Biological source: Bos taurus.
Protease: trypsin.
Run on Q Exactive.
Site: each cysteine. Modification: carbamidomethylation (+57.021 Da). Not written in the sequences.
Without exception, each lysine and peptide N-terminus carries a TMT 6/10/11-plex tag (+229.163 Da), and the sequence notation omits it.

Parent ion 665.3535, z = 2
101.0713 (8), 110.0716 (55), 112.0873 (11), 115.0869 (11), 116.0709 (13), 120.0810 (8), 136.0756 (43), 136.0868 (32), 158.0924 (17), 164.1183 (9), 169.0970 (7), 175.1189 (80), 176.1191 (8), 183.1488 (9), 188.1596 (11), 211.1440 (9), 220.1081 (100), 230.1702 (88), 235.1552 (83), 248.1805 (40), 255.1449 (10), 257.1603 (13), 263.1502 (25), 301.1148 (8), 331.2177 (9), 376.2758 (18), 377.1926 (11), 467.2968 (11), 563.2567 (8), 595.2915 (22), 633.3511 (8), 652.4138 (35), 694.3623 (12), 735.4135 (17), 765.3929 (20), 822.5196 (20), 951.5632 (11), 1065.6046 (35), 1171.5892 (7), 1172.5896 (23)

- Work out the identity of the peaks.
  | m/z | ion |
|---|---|
| 175.1189 | y_1 |
| 735.4135 | y_6 |
| 595.2915 | b_3 |
| 694.3623 | b_4 |
| 765.3929 | b_5 |
| 158.0924 | y_1-NH3 |
| 257.1603 | y_2-NH3 |
| 101.0713 | imm Q |
| 112.0873 | imm R-NH3 |
| 136.0756 | imm Y |
| 230.1702 | whole tag |

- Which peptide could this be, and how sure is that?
  - SYDVAYQVR (confidence 0.99)